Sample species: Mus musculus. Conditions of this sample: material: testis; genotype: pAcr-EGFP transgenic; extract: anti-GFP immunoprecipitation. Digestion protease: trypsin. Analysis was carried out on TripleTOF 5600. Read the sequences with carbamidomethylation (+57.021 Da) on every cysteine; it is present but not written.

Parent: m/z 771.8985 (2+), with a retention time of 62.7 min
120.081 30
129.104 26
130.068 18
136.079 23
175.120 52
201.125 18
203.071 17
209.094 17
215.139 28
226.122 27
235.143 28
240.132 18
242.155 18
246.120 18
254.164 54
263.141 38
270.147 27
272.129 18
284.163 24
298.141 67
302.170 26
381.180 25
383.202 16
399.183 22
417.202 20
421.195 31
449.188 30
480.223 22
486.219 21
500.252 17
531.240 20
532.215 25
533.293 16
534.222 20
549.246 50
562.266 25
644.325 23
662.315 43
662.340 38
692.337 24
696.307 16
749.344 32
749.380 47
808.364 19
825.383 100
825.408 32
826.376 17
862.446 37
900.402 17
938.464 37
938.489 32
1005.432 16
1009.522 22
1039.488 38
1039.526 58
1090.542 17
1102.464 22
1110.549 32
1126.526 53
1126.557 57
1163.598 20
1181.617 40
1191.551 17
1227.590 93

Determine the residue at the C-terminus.
R, that is, arginine.

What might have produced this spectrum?
VYVATFLGFGGNAAR
ID confidence: 0.99

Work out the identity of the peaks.
y1 = 175.12, y7 = 692.34, y8 = 749.38, y9 = 862.45, y10 = 1009.52, y11 = 1110.55, y12 = 1181.62, b2 = 263.14, y12-H2O = 1163.60, a2 = 235.14, immonium F = 120.08, immonium Y = 136.08

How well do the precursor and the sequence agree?
m/z (calc) = 771.9068; error = -10.8 ppm.